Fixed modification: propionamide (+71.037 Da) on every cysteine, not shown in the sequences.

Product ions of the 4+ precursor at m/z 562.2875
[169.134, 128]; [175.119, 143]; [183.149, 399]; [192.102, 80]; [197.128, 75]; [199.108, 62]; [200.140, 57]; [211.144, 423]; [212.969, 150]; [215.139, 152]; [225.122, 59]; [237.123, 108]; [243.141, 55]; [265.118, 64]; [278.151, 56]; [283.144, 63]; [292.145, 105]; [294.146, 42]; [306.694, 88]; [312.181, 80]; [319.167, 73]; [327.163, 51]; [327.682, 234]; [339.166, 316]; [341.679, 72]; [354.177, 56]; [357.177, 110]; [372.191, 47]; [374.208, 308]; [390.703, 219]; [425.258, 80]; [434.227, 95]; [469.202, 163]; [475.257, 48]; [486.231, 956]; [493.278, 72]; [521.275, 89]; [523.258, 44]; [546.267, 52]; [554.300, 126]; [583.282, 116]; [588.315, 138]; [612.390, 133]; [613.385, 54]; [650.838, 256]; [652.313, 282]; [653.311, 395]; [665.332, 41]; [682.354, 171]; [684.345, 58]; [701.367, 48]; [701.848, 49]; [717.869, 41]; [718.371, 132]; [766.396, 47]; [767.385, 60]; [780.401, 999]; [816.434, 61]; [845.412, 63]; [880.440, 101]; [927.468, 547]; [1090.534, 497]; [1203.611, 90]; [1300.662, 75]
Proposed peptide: NKENPVYTPLYFPEELHR
P(correct): 99%
Other possibilities: nothing close
Formula: C104H152N26O30; Calculated monoisotopic mass: 2245.1168 Da; Error: +1.8 ppm; Explained intensity: 68%; Bond coverage: 15 of 17; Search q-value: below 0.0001; Measured neutral mass: 2245.121 Da
Identified fragments: 169.134: internal PV-CO, 175.119: y1, 183.149: internal PL-CO, 197.128: internal PV, 199.108: internal TP, 211.144: internal PL, 237.123: internal YT-CO, 243.141: b2, 265.118: internal YT, 283.144: b5-H2O++, 292.145: b5++, 312.181: y2, 341.679: b6++, 354.177: b3-H2O, 372.191: b3, 374.208: internal PLY, 390.703: y6++, 425.258: y3, 434.227: y10+++, 469.202: b4-NH3, 475.257: internal YTPL, 486.231: b4, 521.275: internal PLYF, 554.300: y4, 583.282: b5, 650.838: y10++, 665.332: b6-NH3, 682.354: b6, 701.367: y11++, 780.401: y6, 845.412: b7, 927.468: y7, 1090.534: y8, 1203.611: y9, 1300.662: y10

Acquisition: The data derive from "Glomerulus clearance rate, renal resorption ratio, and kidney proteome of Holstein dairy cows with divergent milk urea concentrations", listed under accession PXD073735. Organism: Bos taurus. The sample: strain: German Holstein; material: kidney cortex and medulla; medium: total mixed ration, 15% crude protein. Digestion protease: trypsin. MS instrument: Q Exactive HF.